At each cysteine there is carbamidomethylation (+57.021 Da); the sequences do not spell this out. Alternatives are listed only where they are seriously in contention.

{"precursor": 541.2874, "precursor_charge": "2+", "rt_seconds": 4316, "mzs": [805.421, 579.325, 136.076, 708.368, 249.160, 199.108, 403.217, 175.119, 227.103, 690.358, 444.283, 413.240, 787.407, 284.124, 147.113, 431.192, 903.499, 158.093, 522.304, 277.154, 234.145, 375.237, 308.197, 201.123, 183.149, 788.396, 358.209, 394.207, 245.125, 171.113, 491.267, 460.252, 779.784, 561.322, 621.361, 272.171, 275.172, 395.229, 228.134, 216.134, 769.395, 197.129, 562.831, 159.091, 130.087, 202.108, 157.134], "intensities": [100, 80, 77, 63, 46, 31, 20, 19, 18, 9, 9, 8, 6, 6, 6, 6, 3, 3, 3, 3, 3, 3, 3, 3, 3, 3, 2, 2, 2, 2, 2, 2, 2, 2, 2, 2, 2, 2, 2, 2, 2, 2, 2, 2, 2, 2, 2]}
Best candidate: YLPEGFLSR (prob. 0.99)
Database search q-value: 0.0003; Source protein: Glycosyltransferase (KK1_028154, A0A151S5H7)
Annotation: 136.076 = immonium Y; 158.093 = y1-NH3; 175.119 = y1; 199.108 = internal-PE-CO; 201.123 = internal-LS; 227.103 = internal-PE; 245.125 = y2-NH3; 249.160 = a2; 277.154 = b2; 284.124 = internal-PEG; 358.209 = y3-NH3; 375.237 = y3; 394.207 = y7-H2O(2+); 403.217 = y7(2+); 431.192 = internal-PEGF; 522.304 = y4; 579.325 = y5; 690.358 = y6-H2O; 708.368 = y6; 787.407 = y7-H2O; 788.396 = y7-NH3; 805.421 = y7

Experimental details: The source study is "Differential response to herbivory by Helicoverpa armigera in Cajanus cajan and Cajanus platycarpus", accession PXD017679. Species sampled: Cajanus cajan. Recorded for this sample: material: leaf. The proteins were cleaved with trypsin. Instrument | Q Exactive HF.